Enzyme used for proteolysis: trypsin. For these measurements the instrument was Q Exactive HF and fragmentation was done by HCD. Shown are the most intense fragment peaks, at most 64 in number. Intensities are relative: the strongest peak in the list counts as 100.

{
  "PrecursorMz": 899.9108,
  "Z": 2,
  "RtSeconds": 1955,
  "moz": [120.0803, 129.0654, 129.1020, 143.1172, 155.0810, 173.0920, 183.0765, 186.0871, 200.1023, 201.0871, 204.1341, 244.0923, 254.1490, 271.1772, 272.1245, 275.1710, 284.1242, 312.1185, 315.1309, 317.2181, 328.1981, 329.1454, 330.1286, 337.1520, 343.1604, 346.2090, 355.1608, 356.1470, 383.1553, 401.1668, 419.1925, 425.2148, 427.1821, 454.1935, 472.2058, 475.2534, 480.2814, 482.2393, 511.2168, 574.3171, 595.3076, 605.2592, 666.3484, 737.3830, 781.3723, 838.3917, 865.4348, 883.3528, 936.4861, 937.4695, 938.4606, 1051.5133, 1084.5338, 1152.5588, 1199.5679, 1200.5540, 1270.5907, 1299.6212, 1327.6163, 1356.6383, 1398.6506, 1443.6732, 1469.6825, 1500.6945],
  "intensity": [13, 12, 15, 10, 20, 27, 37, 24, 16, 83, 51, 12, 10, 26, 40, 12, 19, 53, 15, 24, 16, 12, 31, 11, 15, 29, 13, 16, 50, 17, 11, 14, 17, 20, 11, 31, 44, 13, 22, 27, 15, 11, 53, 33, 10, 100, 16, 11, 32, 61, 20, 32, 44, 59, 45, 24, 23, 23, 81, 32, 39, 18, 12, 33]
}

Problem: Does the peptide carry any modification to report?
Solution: None.

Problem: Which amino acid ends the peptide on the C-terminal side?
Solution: Lysine, K.

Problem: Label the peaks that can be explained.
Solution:
Imm-F	120.0803
internal AG	129.0654
y1-H2O	129.1020
a2	173.0920
b2-H2O	183.0765
internal AAG	200.1023
b2	201.0871
y2	204.1341
internal GAD	244.0923
internal AEA	272.1245
b3-H2O	312.1185
internal AGAD	315.1309
y3	317.2181
internal EAAG	329.1454
b3	330.1286
internal AEAA	343.1604
b4-H2O	383.1553
b4	401.1668
internal DFVG	419.1925
b5-H2O	454.1935
b5	472.2058
y4	480.2814
b6-H2O	511.2168
y5	595.3076
y6	666.3484
y7	781.3723
y8	838.3917
y9	937.4695
y10	1084.5338
y11	1199.5679
y12	1270.5907
y13	1327.6163
y14	1398.6506
y15	1469.6825

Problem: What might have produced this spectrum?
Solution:
  EAEAAGADFVGDADYIGK	secure

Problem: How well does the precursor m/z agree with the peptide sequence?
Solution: The error is +0.7 ppm, given a calculated m/z of 899.9101.

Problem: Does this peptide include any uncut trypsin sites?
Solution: No missed sites.

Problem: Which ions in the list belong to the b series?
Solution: b2, b3, b4 and b5.

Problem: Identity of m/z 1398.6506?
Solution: That's y14 at m/z 1398.6506, in other words the last 14 residues (AGADFVGDADYIGK), charge 1+.